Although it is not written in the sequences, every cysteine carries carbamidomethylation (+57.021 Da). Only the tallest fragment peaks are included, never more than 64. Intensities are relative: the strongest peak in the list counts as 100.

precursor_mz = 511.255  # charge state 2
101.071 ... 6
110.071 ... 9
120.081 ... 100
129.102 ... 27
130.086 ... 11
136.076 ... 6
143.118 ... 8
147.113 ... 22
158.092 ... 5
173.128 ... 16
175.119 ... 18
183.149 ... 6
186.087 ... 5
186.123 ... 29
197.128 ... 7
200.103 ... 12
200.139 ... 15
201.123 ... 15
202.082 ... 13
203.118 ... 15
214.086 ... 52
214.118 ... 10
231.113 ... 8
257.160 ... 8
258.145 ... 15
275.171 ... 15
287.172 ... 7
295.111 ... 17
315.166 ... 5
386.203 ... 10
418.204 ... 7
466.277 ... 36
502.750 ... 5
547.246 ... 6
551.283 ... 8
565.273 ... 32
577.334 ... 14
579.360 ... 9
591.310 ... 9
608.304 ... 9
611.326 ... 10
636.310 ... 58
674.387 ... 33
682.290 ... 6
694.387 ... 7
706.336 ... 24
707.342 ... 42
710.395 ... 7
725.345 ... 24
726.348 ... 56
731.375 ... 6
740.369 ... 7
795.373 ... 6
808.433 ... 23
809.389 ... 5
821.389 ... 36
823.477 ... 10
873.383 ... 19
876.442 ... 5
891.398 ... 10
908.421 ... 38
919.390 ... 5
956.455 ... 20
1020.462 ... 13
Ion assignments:
m/z 175.119: y1
m/z 418.204: y3
m/z 565.273: y4
m/z 636.310: y5
m/z 707.342: y6
m/z 821.389: y7
m/z 908.421: y8
m/z 201.123: b2
m/z 315.166: b3
m/z 386.203: b4
m/z 158.092: y1-NH3
m/z 891.398: y8-NH3
m/z 173.128: a2
m/z 287.172: a3
m/z 101.071: imm(Q)
m/z 120.081: imm(F)
Candidate: LSNAAFQDR 99%
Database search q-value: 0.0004
Observed mass: 1020.495 Da

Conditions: Source species: Nicotiana benthamiana. Recorded for this sample: material: leaf nuclear fractions and isolated Cajal bodies; extract: fluorescence-activated sorted nuclei and particles, crosslink reversed; method: label-free, Orbitrap Exploris 480, top20 HCD; pooled peak list. The enzyme used for digestion was trypsin. Where isotope peaks gave a fragment's charge, it was converted to its singly charged m/z.